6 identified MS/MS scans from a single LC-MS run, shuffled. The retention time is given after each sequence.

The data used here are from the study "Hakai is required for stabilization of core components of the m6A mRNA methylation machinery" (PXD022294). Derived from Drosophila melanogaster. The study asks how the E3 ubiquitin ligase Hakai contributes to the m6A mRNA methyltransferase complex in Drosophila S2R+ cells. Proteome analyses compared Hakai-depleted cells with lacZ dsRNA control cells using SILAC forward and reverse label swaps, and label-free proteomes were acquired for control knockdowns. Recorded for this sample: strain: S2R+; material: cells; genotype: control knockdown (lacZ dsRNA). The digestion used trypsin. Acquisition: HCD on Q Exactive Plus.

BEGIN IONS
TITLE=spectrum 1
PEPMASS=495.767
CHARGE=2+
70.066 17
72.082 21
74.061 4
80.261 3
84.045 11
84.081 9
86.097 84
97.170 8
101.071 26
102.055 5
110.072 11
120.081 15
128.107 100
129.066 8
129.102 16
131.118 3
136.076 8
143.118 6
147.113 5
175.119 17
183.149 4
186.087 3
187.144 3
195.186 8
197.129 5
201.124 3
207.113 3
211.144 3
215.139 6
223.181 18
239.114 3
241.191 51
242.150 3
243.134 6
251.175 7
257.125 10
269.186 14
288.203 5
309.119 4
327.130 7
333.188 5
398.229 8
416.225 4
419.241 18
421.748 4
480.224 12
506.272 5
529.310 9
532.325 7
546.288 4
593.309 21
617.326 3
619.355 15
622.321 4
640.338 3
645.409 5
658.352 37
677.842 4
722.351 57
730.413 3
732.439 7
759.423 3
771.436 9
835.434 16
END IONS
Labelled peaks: y1 (175.12) | y3 (333.19) | y4 (480.22) | y5 (593.31) | y6 (722.35) | y7 (835.43) | b2 (269.19) | b3 (398.23) | b5 (658.35) | y4-CH4SO (416.23) | y5-CH4SO (529.31) | y7-CH4SO (771.44) | b2-H2O (251.18) | b5-H2O (640.34) | a1 (128.11) | a2 (241.19) | internal LE-CO (215.14) | internal LE (243.13) | imm(E-H2O) (84.05) | imm(L/I) (86.10) | imm(E) (102.06)
Match: (+42.01)-LLEIM(+15.99)SAR (0.85)
Recorded at 123.6 min

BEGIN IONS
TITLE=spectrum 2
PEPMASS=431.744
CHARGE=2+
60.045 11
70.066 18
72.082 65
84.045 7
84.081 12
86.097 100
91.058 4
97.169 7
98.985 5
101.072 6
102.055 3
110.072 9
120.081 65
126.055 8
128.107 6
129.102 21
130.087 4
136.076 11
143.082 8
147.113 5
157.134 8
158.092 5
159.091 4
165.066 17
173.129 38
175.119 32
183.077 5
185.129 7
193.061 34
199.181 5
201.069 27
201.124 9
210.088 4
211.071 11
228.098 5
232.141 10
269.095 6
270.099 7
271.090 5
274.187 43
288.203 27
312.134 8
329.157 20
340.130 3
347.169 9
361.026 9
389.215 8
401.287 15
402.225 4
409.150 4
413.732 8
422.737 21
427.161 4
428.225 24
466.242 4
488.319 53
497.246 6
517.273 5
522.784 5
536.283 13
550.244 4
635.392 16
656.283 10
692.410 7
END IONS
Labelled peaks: y1 (175.12) | y2 (288.20) | y3 (401.29) | y4 (488.32) | y5 (635.39) | y6 (692.41) | b2 (228.10) | y1-NH3 (158.09) | b2-H2O (210.09) | b2-NH3 (211.07) | a1 (143.08) | a3 (347.17) | precursor-H2O++ (422.74) | imm(S) (60.05) | imm(Q-NH3) (84.05) | imm(L/I) (86.10) | imm(Q) (101.07) | imm(F) (120.08)
Match: (+42.01)-QGFSILR (0.85)
Recorded at 129.5 min

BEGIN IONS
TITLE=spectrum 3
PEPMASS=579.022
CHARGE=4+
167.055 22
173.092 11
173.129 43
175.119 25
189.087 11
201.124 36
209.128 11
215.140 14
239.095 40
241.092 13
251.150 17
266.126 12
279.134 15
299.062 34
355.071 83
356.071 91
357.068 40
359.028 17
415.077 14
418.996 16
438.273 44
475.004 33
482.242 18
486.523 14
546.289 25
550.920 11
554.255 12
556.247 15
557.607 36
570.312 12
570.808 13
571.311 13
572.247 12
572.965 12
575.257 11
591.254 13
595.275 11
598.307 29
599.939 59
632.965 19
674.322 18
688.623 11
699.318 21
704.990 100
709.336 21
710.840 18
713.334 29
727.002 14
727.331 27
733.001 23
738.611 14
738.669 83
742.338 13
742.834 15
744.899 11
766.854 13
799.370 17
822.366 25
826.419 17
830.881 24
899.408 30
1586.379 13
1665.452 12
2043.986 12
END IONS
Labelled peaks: y1 (175.12) | y5 (598.31) | y6 (713.33) | y7 (826.42) | y8++ (482.24) | y11++ (709.34) | y12++ (766.85) | y13++ (830.88) | y13+++ (554.26) | y14++ (899.41) | y14+++ (599.94) | y15+++ (632.97) | y17+++ (704.99) | y18+++ (738.67) | b2 (201.12) | y13-NH3++ (822.37) | a2 (173.13)
Match: VTSEVHQN(+0.98)YYQHLDHTGQR (0.85); or VTSEVHQ(+0.98)NYYQHLDHTGQR (0.10)
Positional isomers that this scan does not fully resolve.
Recorded at 67.0 min

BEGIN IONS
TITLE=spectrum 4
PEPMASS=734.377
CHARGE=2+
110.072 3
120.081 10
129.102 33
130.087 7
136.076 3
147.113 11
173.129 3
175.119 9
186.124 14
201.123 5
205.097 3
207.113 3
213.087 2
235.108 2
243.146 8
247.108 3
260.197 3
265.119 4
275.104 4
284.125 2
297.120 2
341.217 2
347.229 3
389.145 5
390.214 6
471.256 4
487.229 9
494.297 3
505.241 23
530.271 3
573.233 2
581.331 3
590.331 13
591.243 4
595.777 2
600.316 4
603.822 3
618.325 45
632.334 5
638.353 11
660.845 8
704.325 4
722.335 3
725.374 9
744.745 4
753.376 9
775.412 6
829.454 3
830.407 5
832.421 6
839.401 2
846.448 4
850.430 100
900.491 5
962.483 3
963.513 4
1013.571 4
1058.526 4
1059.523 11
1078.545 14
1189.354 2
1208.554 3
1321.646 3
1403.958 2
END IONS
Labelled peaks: y1 (147.11) | y2 (260.20) | y3 (347.23) | y4 (494.30) | y5 (581.33) | y6 (638.35) | y7 (753.38) | y8 (850.43) | y9 (963.51) | y10 (1078.55) | y11++ (603.82) | y12++ (632.33) | y13++ (660.85) | b2 (205.10) | b4 (390.21) | b5 (505.24) | b6 (618.33) | b8 (830.41) | b12 (1208.55) | b13 (1321.65) | y1-H2O (129.10) | y1-NH3 (130.09) | y8-H2O (832.42) | b5-H2O (487.23) | b6-H2O (600.32) | b12-H2O++ (595.78) | a6 (590.33) | precursor-H2O++ (725.37) | internal SI-CO (173.13) | internal GK (186.12) | internal SI (201.12) | internal SF-CO (207.11) | internal PN(+0.98) (213.09) | internal SF (235.11) | internal GGK (243.15) | internal PN(+0.98)GSFS (591.24) | imm(F) (120.08)
Match: FGGKDIPN(+0.98)GSFSIK (0.99)
Recorded at 116.5 min

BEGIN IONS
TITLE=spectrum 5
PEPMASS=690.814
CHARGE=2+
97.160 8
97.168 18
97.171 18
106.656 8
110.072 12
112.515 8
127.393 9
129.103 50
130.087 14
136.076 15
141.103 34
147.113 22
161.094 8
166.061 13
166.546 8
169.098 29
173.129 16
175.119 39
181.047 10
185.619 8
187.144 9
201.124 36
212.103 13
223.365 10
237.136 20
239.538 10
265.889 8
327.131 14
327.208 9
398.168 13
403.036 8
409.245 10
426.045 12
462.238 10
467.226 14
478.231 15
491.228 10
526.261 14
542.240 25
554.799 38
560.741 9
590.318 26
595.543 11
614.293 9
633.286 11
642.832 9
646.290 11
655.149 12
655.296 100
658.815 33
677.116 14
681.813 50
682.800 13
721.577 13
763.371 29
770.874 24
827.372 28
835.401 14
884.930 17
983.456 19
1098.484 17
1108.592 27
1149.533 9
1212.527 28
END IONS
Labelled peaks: y1 (175.12) | y3 (467.23) | y6 (827.37) | y8 (983.46) | y9 (1098.48) | y10 (1212.53) | y11++ (655.30) | b2 (169.10) | b4 (398.17) | y6-CH4SO (763.37) | y11-H2O++ (646.29) | a2 (141.10) | precursor-CH4SO++ (658.82) | precursor-H2O++ (681.81) | internal PNN(+0.98) (327.13) | imm(Y) (136.08)
Match: APNN(+0.98)GVNM(+15.99)VYER (0.98)
Recorded at 66.0 min

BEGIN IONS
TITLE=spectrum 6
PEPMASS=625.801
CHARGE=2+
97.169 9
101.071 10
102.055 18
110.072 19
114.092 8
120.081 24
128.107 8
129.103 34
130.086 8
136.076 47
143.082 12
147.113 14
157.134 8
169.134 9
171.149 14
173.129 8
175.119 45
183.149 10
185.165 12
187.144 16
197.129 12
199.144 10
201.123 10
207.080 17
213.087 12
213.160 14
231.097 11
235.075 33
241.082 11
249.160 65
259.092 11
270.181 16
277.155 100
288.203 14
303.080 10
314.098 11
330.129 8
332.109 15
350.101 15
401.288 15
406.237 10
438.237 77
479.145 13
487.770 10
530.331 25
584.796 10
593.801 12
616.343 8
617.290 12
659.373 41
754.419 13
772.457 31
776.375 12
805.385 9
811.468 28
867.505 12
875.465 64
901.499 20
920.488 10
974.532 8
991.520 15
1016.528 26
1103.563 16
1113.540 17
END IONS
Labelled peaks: y1 (175.12) | y2 (288.20) | y3 (401.29) | y4 (530.33) | y5 (659.37) | y6 (772.46) | y7 (901.50) | y8 (1016.53) | y9 (1103.56) | b2 (235.08) | b3 (350.10) | b4 (479.15) | a2 (207.08) | precursor-CH4SO++ (593.80) | precursor-NH3++ (617.29) | internal SDE-H2O (314.10) | internal SDE (332.11) | imm(E) (102.06)
Match: M(+15.99)SDELQ(+0.98)EIIR (0.99)
Recorded at 129.2 min